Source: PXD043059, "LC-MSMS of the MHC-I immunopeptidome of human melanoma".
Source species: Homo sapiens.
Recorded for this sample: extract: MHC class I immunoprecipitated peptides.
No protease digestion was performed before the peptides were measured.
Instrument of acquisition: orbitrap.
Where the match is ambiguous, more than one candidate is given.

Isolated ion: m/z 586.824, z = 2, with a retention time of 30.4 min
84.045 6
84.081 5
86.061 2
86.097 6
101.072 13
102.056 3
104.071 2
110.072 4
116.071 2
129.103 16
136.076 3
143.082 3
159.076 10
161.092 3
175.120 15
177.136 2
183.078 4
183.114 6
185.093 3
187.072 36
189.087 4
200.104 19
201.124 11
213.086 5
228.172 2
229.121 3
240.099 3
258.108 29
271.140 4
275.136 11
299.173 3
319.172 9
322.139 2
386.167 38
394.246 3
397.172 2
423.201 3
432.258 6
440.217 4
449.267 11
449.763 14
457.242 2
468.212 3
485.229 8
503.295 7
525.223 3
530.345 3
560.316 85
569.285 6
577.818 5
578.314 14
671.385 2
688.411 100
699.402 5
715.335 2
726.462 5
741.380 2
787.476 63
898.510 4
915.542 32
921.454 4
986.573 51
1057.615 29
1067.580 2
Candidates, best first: {"DAAQVKGAIGSR": 0.99}
Modified residues: none; Calculated mass: 1171.6309 Da; Share of listed intensity explained: 83%; Bond coverage: 10 of 11; Source protein: ATP-dependent translocase ABCB1 (ABCB1, P08183); Position in protein: 821-832
Annotated peaks: [(84.045, "Imm-Q-NH3"), (84.081, "Imm-K-NH3"), (86.097, "Imm-L/I"), (101.072, "Imm-Q"), (143.082, "int(AA)"), (159.076, "a2"), (175.120, "y1"), (187.072, "b2"), (200.104, "int(AQ)"), (228.172, "int(VK)"), (240.099, "b3-H2O"), (258.108, "b3"), (271.140, "int(AAQ)"), (299.173, "int(AQV)"), (319.172, "y3"), (386.167, "b4"), (394.246, "y8++"), (432.258, "y4"), (449.267, "y9-H2O++"), (449.763, "y9-NH3++"), (457.242, "a5"), (468.212, "b5-NH3"), (485.229, "b5"), (503.295, "y5"), (560.316, "y6"), (577.818, "p-H2O++"), (578.314, "p-NH3++"), (671.385, "y7-NH3"), (688.411, "y7"), (787.476, "y8"), (898.510, "y9-NH3"), (915.542, "y9"), (986.573, "y10"), (1057.615, "y11")]